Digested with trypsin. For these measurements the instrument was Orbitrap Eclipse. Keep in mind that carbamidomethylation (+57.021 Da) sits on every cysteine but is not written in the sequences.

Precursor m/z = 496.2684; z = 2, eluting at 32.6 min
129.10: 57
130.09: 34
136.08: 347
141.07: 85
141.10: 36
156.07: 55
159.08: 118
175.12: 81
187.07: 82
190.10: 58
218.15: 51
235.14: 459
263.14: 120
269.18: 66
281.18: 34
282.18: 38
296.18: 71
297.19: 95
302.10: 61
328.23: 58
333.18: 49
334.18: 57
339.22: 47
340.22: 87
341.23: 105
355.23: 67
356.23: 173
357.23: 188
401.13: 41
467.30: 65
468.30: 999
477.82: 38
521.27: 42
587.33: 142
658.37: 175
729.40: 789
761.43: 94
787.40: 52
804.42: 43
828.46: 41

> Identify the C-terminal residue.
R, arginine.

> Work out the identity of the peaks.
imm(Y) = 136.08 | y1 = 175.12 | a2 = 235.14 | b2 = 263.14 | b3 = 334.18 | y6 = 587.33 | y7 = 658.37 | y8 = 729.40 | y9 = 828.46

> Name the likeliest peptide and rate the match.
YVAAGNAAVR
Match confidence: 0.99
Close rivals: -

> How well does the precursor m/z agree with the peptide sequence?
Since the calculated m/z is 496.2696, the error works out to -2.4 ppm.

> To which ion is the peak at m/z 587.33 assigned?
The m/z 587.33 peak is y6, meaning the last 6 residues (GNAAVR), charge 1+.

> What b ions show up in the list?
b2 and b3.

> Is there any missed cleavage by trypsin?
No site was missed.